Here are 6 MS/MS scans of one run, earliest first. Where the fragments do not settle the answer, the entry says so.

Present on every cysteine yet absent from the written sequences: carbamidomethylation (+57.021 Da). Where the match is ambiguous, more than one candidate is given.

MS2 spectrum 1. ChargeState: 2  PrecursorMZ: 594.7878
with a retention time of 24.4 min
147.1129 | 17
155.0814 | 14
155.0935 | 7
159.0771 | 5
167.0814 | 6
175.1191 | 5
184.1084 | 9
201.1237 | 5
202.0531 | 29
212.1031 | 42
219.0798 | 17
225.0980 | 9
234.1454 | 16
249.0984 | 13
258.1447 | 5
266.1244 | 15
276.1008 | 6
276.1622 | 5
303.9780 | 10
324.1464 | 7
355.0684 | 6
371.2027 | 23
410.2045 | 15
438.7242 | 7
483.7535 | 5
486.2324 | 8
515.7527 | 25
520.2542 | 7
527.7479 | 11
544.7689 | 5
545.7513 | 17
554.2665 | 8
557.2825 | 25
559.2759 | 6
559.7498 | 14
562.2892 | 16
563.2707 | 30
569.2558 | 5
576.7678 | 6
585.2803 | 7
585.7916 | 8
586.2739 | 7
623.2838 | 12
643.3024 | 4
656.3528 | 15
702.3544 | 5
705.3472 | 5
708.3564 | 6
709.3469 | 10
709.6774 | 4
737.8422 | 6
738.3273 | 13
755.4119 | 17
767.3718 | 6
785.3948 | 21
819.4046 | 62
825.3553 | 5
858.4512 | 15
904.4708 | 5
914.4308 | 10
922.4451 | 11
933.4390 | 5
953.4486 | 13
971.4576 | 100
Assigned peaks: b2 at 159.08 | y1 at 175.12 | y2 at 276.16 | y7++ at 410.20 | y9-CH4SO++ at 483.75 | y9++ at 515.75 | y10++ at 559.28 | p-H2O++ at 585.79 | p-NH3++ at 586.27 | y5 at 623.28 | y7 at 819.40 | y8 at 933.44
Candidate: ASPNPVAM[Oxidation]ETR - 99%
Precursor error: +0.5 ppm
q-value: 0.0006
Precursor neutral mass: 1187.561 Da

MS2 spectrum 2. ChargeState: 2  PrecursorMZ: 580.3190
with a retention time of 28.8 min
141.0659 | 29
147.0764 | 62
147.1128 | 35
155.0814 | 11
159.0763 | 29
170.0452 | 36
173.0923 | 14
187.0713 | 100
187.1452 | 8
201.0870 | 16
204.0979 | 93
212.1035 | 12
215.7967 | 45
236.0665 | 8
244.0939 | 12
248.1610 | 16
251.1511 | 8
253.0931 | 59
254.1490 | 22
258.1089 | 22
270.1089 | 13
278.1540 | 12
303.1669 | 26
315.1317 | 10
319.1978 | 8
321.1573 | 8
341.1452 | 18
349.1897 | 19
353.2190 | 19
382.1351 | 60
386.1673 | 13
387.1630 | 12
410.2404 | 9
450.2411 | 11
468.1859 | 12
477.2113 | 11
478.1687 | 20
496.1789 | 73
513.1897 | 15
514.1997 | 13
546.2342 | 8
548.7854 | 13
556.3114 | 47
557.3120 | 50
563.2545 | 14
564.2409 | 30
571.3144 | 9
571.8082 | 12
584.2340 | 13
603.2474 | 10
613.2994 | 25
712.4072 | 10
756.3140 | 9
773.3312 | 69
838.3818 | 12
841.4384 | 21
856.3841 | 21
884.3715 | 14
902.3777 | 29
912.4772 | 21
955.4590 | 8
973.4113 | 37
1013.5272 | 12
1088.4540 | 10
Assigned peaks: y1 at 147.11 | y2 at 248.16 | y3 at 319.20 | p-H2O++ at 571.31 | p-NH3++ at 571.81 | b7 at 841.44 | b8 at 912.48 | b9 at 1013.53
Candidate: LRAELEEATK - 90%
Precursor error: -0.9 ppm
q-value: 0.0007
Precursor neutral mass: 1158.623 Da
Probable co-eluting peptide: ADAECYTAMK [z=2] - b2 at 187.07 | b3 at 258.11 | y2 at 278.15 | y3 at 349.19 | y4 at 450.24 | y5 at 613.30 | y6 at 773.33 | y7 at 902.38 | y8 at 973.41

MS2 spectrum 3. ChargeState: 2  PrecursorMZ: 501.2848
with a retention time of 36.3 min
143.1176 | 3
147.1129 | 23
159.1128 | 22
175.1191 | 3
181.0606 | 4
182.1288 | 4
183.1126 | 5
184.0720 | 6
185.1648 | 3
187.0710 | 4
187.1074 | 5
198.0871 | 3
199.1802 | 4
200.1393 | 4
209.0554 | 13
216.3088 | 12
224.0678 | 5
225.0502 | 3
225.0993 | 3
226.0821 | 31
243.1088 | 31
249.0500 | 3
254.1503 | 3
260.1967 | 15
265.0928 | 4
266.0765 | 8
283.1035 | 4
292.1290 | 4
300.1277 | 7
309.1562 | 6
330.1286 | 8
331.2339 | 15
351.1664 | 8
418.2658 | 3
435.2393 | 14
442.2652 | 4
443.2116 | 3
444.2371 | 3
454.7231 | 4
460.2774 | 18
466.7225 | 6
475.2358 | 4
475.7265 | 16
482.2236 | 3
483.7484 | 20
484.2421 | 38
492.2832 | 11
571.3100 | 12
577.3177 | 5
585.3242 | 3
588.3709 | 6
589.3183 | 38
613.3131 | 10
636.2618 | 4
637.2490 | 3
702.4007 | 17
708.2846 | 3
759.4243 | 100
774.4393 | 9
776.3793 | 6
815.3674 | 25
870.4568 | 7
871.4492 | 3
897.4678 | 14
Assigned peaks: y1 at 147.11 | a2 at 200.14 | y2 at 260.20 | y4 at 418.27 | p-H2O++ at 492.28 | y6 at 588.37 | y8 at 774.44
Candidate: QVGEAVASLK - 75%
Precursor neutral mass: 1000.555 Da
Probable co-eluting peptide: NQGIEEALK [z=2] - b2 at 243.11 | b3 at 300.13 | y3 at 331.23 | y4 at 460.28 | y5 at 589.32 | y6 at 702.40 | y7 at 759.42

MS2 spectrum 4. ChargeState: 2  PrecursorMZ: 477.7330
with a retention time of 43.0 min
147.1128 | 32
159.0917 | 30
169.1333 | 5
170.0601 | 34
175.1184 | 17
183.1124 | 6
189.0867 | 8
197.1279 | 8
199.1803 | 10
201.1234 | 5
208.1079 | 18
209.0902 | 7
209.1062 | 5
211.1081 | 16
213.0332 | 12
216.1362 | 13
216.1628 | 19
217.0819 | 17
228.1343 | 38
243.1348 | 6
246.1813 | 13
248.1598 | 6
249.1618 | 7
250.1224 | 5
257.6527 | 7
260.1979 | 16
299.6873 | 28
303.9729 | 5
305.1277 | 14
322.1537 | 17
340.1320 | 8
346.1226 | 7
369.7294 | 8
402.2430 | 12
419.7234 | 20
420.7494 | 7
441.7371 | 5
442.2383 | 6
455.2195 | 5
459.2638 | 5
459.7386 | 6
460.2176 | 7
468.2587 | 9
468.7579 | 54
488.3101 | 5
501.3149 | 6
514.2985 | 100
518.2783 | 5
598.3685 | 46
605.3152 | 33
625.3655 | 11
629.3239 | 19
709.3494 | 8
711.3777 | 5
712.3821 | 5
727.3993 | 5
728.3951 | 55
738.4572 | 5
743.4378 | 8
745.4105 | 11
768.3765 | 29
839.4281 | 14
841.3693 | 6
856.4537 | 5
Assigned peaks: y1 at 147.11 | imm. W at 159.09 | y2 at 260.20 | a2 at 322.15 | y4 at 518.28 | y5 at 605.32 | y6 at 768.38
Candidate: WYSEELK - 99%
Precursor error: +2.1 ppm
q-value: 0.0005
Precursor neutral mass: 953.451 Da

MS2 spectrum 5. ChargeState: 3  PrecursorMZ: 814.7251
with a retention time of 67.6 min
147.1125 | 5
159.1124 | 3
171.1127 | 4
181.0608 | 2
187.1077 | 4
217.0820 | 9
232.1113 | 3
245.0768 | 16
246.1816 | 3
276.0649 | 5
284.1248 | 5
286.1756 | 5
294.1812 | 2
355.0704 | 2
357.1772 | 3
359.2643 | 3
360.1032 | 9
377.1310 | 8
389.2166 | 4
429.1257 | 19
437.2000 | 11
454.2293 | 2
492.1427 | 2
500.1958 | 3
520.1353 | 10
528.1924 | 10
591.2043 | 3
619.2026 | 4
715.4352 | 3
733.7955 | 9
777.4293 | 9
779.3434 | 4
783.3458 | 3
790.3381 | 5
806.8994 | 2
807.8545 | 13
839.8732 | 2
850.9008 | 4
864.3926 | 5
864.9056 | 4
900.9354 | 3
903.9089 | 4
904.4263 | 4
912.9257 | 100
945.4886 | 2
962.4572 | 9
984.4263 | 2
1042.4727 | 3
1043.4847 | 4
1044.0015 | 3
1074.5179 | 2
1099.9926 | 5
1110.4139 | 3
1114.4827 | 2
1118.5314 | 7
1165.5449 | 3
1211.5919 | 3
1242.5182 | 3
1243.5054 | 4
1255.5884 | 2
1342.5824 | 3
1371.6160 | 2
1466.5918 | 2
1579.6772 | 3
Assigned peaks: y1 at 147.11 | b2 at 171.11 | y2 at 294.18 | b4 at 357.18 | y6++ at 389.22 | y6 at 777.43 | y14++ at 850.90 | y10 at 1255.59
Candidate: IGADGTQVAM[Oxidation]VQFTDDPRTEFK - 90%
Precursor error: +0.1 ppm
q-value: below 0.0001
Precursor neutral mass: 2441.153 Da
Probable co-eluting peptide: DEDCVPLGGECHEDDINELVK [z=3] - b2 at 245.08 | y2 at 246.18 | y3 at 359.26 | b3 at 360.10 | b4 at 520.14 | b5 at 619.20 | y6 at 715.44 | y8 at 945.49 | y10 at 1211.59 | y11 at 1371.62

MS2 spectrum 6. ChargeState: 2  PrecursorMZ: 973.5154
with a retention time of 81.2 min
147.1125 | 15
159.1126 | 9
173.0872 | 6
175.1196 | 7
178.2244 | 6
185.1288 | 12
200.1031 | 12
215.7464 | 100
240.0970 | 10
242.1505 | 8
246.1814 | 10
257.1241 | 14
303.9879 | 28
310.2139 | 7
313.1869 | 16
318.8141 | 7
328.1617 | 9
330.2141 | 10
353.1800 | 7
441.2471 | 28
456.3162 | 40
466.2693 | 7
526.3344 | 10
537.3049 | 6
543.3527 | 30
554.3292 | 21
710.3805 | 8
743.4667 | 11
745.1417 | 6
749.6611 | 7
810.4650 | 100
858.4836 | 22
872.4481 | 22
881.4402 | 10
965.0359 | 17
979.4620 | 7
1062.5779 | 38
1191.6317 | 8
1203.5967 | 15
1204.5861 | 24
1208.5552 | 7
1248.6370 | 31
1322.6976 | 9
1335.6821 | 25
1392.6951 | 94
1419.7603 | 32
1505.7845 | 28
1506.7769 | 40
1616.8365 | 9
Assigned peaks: y1 at 147.11 | b2 at 185.13 | int AQ at 200.10 | int QL at 242.15 | y2 at 246.18 | int QQ at 257.12 | int PLV at 310.21 | b3 at 313.19 | int AQQ at 328.16 | b4 at 441.25 | y4 at 456.32 | a5 at 526.33 | b5-NH3 at 537.30 | y5 at 543.35 | b5 at 554.33 | y7 at 743.47 | y8 at 858.48 | y17-H2O++ at 872.45 | y17++ at 881.44 | y10 at 1062.58 | y11 at 1191.63 | y12 at 1248.64 | y13 at 1335.68 | y14 at 1392.70 | y15 at 1505.78 | y15 isotope at 1506.78 | y16-NH3 at 1616.84
Candidate: IAQQLGSGEGFDSISPLVK - 99%
Precursor error: +0.3 ppm
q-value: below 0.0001
Precursor neutral mass: 1945.016 Da

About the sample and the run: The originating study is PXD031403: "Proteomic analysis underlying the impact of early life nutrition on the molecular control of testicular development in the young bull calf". The sample derives from Bos taurus. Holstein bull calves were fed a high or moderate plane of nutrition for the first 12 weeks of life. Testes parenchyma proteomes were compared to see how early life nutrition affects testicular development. Cleavage enzyme: trypsin. Precursors were fragmented using HCD; instrument: Q Exactive.